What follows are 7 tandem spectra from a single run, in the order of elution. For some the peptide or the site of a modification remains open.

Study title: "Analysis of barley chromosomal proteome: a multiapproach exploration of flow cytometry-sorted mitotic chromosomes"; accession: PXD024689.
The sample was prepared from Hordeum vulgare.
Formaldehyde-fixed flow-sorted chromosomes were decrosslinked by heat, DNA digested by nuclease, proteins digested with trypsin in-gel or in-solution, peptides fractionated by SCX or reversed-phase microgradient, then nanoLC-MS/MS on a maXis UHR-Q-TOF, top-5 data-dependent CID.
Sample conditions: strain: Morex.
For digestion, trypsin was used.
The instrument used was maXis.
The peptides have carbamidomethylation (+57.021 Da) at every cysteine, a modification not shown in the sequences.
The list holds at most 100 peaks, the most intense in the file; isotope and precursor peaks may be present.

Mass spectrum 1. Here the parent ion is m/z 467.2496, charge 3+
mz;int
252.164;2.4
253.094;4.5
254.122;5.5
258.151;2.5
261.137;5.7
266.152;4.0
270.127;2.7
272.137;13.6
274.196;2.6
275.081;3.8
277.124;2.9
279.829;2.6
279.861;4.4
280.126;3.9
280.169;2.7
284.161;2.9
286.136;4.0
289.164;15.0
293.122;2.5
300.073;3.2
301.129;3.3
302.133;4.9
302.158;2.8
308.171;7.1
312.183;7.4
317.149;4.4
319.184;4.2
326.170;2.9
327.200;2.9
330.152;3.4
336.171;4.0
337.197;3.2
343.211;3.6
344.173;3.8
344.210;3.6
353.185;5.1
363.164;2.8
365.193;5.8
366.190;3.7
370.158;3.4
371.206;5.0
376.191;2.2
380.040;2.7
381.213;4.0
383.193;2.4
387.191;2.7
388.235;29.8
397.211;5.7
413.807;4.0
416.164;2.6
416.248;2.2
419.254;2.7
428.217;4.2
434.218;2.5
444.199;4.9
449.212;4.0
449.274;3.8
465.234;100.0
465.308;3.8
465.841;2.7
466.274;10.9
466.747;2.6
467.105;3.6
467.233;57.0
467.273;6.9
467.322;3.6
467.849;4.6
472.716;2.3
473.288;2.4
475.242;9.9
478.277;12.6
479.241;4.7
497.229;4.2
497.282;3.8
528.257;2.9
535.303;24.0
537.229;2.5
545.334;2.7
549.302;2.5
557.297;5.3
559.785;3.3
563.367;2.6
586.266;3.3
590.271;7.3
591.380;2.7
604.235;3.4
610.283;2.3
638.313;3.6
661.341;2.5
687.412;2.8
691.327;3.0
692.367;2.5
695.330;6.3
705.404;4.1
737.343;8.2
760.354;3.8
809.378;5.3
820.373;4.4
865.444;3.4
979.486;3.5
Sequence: IIGHGINCFVNR 99%
PTMs: only the fixed ones
Monoisotopic mass: 1398.7190 Da
Matched intensity: 22%
Bond coverage: 7 of 11
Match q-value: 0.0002
Stretches of unproven order: I1-H4, N11-R12
Peak labels:
272.137  y2-17
289.164  y2
308.171  internal IGH
344.210  b7-18^2+
371.206  y3-17
388.235  y3
478.277  b5
535.303  y4
695.330  y5
705.404  b7
809.378  y6
865.444  b8
979.486  y8

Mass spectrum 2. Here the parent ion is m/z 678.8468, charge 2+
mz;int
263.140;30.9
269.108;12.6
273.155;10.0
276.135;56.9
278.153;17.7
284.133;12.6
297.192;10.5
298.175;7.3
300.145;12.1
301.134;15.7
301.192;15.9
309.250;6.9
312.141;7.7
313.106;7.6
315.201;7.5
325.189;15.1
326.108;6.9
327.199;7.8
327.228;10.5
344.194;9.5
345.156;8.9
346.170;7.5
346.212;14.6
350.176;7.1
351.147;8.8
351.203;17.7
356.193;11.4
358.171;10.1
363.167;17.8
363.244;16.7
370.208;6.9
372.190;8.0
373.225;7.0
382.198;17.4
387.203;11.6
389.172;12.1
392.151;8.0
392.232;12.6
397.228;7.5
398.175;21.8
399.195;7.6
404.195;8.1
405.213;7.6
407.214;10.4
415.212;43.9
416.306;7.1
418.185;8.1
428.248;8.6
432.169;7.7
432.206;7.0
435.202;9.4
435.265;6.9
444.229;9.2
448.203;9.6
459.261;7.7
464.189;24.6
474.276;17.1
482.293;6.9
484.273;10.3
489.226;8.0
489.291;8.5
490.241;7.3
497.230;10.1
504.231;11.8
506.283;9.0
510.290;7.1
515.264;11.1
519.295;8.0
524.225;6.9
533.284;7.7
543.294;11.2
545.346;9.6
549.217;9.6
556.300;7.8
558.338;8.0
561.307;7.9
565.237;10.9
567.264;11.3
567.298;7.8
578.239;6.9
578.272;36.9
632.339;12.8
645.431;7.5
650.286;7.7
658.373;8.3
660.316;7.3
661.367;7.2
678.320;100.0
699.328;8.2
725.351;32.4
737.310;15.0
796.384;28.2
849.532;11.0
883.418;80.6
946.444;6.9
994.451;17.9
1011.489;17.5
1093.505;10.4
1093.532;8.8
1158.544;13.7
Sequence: VVFQSAFYHMK 99%
PTMs: none
Monoisotopic mass: 1355.6696 Da
Matched intensity: 30%
Bond coverage: 8 of 10
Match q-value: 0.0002
Stretches of unproven order: M10-K11
Peak labels:
278.153  y2
345.156  internal FQS-18
346.212  b3
363.167  internal FQS
415.212  y3
432.169  internal YHM
448.203  internal FYH
474.276  b4
497.230  y8-18^2+
543.294  b5-18
561.307  b5
578.272  y4
632.339  b6
725.351  y5
796.384  y6
883.418  y7
994.451  y8-17
1011.489  y8
1158.544  y9

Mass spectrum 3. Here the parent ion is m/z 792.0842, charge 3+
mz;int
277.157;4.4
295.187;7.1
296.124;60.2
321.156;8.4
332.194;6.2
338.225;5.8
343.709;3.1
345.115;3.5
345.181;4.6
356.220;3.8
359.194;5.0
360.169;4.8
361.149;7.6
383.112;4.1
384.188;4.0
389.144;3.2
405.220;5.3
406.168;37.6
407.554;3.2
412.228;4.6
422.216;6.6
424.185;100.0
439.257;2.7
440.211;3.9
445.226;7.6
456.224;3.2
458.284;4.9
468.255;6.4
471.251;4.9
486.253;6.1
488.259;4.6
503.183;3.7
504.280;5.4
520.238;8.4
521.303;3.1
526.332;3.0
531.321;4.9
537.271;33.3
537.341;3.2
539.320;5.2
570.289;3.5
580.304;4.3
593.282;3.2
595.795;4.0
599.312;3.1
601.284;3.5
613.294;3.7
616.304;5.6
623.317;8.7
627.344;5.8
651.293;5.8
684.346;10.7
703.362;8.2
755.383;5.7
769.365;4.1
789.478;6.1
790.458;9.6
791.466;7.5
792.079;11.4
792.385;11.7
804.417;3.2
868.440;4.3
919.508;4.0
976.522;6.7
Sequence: AVVSEHKEELNRLNAFIQGGY 90%
PTMs: none
Monoisotopic mass: 2373.2077 Da
Matched intensity: 45%
Bond coverage: 7 of 20
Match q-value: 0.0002
Species: Hordeum vulgare
Stretches of unproven order: A1-E5, K7-N14, G19-Y21
Peak labels:
296.124  y3
424.185  y4
468.255  b5-18
486.253  b5
520.238  y5-17
537.271  y5
623.317  b6
684.346  y6
755.383  y7
792.079  p^3+

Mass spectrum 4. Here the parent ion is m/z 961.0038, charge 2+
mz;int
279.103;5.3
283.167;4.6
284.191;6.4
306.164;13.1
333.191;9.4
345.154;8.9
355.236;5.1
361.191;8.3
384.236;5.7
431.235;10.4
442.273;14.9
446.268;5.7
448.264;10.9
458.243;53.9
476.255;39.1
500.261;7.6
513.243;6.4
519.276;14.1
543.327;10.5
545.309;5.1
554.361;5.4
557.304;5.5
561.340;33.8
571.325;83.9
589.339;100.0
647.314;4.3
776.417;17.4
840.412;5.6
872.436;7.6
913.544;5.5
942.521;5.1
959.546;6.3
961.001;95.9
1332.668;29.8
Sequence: IFGGTIPGTVSDKEWWK 90%
PTMs: none
Monoisotopic mass: 1919.9781 Da
Matched intensity: 73%
Bond coverage: 5 of 16
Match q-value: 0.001
Species: Hordeum vulgare
Stretches of unproven order: I1-T5, P7-D12, K13-E14, W16-K17
Peak labels:
333.191  y2
458.243  b5-18
476.255  b5
519.276  y3
561.340  a6
571.325  b6-18
589.339  b6
776.417  y5
961.001  p^2+
1332.668  y11

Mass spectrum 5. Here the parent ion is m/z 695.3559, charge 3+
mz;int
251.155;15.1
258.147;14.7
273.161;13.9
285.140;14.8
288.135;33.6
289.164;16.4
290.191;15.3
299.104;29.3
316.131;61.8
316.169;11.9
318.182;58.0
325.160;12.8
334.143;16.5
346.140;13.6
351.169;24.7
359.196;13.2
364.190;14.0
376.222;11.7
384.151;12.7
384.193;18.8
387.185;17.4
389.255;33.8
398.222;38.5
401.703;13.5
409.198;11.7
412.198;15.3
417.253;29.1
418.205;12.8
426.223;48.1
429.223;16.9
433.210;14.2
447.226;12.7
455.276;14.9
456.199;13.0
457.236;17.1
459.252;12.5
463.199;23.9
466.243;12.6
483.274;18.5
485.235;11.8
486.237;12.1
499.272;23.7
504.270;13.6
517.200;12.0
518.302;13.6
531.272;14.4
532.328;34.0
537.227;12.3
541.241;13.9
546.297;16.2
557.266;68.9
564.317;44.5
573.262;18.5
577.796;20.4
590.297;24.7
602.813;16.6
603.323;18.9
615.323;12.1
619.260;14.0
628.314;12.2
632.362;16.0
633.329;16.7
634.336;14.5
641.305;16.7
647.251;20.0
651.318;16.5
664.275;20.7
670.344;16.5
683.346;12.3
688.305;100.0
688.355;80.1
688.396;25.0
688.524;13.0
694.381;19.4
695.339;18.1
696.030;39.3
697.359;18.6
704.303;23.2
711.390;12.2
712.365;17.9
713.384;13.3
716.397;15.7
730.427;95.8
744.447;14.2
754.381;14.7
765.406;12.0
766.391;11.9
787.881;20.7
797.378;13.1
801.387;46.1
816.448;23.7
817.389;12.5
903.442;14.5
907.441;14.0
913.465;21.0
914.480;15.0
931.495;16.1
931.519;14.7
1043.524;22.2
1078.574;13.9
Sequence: FVVHNVSELELLM(+15.99)MHNR 80%; else FVVHNVSELELLMM(+15.99)HNR 15%
Species: Hordeum vulgare
Peak labels (best match):
289.164  y2
409.198  y6^2+
426.223  y3
455.276  a4
483.274  b4
504.270  b9-18^2+
557.266  y4
577.796  b10^2+
651.318  y10^2+
704.303  y5
765.406  b7-18
766.391  b7-17
801.387  y13^2+
817.389  y6

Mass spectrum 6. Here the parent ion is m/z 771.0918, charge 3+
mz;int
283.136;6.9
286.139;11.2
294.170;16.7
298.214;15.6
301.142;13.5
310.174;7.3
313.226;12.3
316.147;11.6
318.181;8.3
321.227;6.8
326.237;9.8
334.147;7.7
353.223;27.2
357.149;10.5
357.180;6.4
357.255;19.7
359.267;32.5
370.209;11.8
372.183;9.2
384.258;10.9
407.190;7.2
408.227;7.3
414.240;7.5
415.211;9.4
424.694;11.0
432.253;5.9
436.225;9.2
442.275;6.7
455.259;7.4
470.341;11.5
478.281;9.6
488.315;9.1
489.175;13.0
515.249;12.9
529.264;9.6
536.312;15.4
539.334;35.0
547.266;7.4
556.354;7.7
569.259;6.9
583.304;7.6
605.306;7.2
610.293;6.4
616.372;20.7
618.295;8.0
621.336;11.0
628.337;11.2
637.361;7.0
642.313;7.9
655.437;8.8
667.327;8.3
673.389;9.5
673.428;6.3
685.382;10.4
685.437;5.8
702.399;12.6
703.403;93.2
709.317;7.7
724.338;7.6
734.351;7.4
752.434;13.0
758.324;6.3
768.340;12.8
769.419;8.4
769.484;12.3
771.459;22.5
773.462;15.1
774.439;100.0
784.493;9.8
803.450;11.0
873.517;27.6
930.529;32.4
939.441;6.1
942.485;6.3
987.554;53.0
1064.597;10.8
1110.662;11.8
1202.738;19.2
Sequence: FAGAEIHPVAAFIGGVASQEVIK 90%
PTMs: none
Monoisotopic mass: 2310.2372 Da
Matched intensity: 36%
Bond coverage: 8 of 22
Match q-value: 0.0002
Stretches of unproven order: F1-I13, V21-K23
Peak labels:
318.181  internal FIG
357.180  internal QEV
359.267  y3
488.315  y4
616.372  y5
685.382  y6-18
703.403  y6
769.419  b16^2+
774.439  y7
873.517  y8
930.529  y9
987.554  y10

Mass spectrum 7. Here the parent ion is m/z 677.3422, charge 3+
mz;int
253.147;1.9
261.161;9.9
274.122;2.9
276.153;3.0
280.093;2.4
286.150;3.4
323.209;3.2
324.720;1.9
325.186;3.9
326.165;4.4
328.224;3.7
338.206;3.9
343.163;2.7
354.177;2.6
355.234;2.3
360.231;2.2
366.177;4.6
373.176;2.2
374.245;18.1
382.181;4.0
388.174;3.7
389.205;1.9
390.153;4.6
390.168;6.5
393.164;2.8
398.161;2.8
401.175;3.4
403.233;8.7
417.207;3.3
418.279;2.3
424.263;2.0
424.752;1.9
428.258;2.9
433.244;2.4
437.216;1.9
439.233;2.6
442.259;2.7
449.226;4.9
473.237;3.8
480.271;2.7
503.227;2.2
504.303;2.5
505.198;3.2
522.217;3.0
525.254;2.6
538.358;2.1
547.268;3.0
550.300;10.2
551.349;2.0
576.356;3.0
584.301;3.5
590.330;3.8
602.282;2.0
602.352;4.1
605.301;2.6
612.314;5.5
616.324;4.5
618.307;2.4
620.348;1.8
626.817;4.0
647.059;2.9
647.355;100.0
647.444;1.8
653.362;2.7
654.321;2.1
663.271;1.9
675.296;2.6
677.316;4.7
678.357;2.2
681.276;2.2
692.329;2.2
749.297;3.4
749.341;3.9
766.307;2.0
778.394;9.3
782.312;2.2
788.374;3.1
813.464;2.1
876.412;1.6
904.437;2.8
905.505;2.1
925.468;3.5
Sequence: LFILDHHDNFMPFLDR 99%
PTMs: none
Monoisotopic mass: 2028.9880 Da
Matched intensity: 49%
Bond coverage: 8 of 15
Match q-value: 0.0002
Stretches of unproven order: L1-F2, L4-D5, H6-N9, L14-R16
Peak labels:
261.161  b2
366.177  internal LDH
374.245  b3
390.153  internal DHH
393.164  internal NFM
403.233  y3
550.300  y4
602.352  b5
618.307  b10-17^2+
626.817  b10^2+
647.355  y5
692.329  b11^2+
778.394  y6
876.412  y14-18^2+
925.468  y7